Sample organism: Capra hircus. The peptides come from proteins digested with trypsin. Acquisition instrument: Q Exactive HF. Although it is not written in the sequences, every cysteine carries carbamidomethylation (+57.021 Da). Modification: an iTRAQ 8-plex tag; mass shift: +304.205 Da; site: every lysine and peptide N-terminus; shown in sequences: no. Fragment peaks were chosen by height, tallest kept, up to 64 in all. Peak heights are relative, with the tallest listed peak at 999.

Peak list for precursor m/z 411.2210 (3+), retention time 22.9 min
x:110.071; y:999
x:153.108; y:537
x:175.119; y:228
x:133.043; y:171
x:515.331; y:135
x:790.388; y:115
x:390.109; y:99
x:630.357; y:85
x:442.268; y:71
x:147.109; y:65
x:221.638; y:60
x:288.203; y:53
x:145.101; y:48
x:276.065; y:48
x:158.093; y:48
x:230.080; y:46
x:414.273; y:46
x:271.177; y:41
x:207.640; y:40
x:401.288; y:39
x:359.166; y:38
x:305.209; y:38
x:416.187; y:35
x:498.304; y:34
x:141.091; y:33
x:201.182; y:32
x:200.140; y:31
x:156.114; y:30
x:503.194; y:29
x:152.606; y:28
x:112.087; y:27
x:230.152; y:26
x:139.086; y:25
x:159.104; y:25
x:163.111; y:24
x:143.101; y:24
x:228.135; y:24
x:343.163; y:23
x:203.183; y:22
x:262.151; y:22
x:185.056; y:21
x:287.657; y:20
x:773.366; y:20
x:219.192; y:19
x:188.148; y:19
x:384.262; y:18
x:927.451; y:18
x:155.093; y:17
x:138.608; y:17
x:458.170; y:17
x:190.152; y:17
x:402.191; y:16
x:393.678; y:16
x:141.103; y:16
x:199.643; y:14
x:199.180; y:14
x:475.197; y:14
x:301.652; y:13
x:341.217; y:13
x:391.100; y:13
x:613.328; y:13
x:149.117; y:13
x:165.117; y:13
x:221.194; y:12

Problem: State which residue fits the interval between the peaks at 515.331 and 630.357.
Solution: The residue matching the gap of 115.026 is aspartate (D), residue mass 115.027.

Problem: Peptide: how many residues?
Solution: Length: 7 residues.

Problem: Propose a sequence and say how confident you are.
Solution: HCDNLLR
Confidence: 99%

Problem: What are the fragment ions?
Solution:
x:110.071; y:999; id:immonium H
x:153.108; y:537; id:?
x:175.119; y:228; id:y(1)
x:133.043; y:171; id:immonium C(cam)
x:515.331; y:135; id:y(4)
x:790.388; y:115; id:y(6)
x:390.109; y:99; id:CDN internal
x:630.357; y:85; id:y(5)
x:442.268; y:71; id:b(1)
x:147.109; y:65; id:?
x:221.638; y:60; id:b(1) 2+
x:288.203; y:53; id:y(2)
x:145.101; y:48; id:?
x:276.065; y:48; id:CD internal
x:158.093; y:48; id:y(1)-NH3
x:230.080; y:46; id:?
x:414.273; y:46; id:a(1)
x:271.177; y:41; id:y(2)-NH3
x:207.640; y:40; id:?
x:401.288; y:39; id:y(3)
x:359.166; y:38; id:b(3) 2+
x:305.209; y:38; id:?
x:416.187; y:35; id:b(4) 2+
x:498.304; y:34; id:y(4)-NH3
x:141.091; y:33; id:?
x:201.182; y:32; id:?
x:200.140; y:31; id:NL-CO internal
x:156.114; y:30; id:?
x:503.194; y:29; id:CDNL internal
x:152.606; y:28; id:?
x:112.087; y:27; id:immonium R-NH3
x:230.152; y:26; id:?
x:139.086; y:25; id:?
x:159.104; y:25; id:?
x:163.111; y:24; id:?
x:143.101; y:24; id:?
x:228.135; y:24; id:NL internal
x:343.163; y:23; id:DNL internal
x:203.183; y:22; id:?
x:262.151; y:22; id:?
x:185.056; y:21; id:?
x:287.657; y:20; id:?
x:773.366; y:20; id:y(6)-NH3
x:219.192; y:19; id:?
x:188.148; y:19; id:?
x:384.262; y:18; id:y(3)-NH3
x:927.451; y:18; id:?
x:155.093; y:17; id:?
x:138.608; y:17; id:?
x:458.170; y:17; id:?
x:190.152; y:17; id:?
x:402.191; y:16; id:?
x:393.678; y:16; id:?
x:141.103; y:16; id:?
x:199.643; y:14; id:?
x:199.180; y:14; id:?
x:475.197; y:14; id:?
x:301.652; y:13; id:b(2) 2+
x:341.217; y:13; id:NLL internal
x:391.100; y:13; id:?
x:613.328; y:13; id:y(5)-NH3
x:149.117; y:13; id:?
x:165.117; y:13; id:?
x:221.194; y:12; id:?

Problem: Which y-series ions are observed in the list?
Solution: y1, y2, y3, y4, y5 and y6.